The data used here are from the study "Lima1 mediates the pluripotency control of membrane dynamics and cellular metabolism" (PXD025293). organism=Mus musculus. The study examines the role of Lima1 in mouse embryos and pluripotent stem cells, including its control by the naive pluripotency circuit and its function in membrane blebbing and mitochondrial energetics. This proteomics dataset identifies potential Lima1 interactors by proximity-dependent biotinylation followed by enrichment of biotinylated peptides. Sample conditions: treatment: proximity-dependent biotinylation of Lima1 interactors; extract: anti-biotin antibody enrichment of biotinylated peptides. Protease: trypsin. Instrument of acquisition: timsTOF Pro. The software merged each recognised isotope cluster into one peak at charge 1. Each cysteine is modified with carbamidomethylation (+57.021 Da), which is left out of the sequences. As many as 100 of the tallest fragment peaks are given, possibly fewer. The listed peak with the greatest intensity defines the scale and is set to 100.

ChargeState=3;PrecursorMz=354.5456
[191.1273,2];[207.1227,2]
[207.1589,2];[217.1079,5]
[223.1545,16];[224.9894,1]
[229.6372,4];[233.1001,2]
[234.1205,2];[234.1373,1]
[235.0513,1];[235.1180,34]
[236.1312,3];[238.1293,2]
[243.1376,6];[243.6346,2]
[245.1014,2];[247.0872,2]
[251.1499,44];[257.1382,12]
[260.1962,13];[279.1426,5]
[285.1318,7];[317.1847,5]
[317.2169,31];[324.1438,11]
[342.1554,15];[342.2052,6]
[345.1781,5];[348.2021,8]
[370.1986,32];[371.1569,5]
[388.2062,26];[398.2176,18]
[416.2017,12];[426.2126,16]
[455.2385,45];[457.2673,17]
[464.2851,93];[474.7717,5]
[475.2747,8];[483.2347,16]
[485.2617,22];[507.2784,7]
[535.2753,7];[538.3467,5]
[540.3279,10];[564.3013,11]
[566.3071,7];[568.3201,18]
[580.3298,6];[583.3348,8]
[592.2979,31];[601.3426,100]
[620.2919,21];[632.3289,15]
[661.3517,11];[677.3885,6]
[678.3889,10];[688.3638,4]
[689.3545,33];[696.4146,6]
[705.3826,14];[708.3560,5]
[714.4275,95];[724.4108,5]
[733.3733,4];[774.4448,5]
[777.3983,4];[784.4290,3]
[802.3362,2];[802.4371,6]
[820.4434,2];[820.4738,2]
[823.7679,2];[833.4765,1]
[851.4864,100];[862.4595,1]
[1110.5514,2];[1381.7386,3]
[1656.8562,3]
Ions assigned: 207.12 -> PH-CO internal, 223.15 -> HL-CO internal, 235.12 -> PH internal, 251.15 -> HL internal, 257.14 -> HF-CO internal, 260.20 -> y2, 285.13 -> HF internal, 317.22 -> y3, 342.16 -> HFG internal, 348.20 -> b3, 388.21 -> HLH internal, 398.22 -> LHF internal, 455.24 -> LHFG internal, 464.29 -> y4, 474.77 -> y8++, 485.26 -> PHLH internal, 535.28 -> HLHF internal, 580.33 -> b5-H2O, 601.34 -> y5, 632.33 -> PHLHF internal, 689.35 -> PHLHFG internal, 714.43 -> y6, 784.43 -> b7-H2O, 802.44 -> b7, 851.49 -> y7
Shortlist:
* LPHLHFGLK, probability 99%
Modifications: none; Formula: C52H80N14O10; Calculated monoisotopic mass: 1060.6182 Da; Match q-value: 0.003; Source protein: Lysine--tRNA ligase (Kars1, Q99MN1); Protein's organism: Mus musculus; Neutral mass: 1060.615 Da; Order taken from the database: L8-K9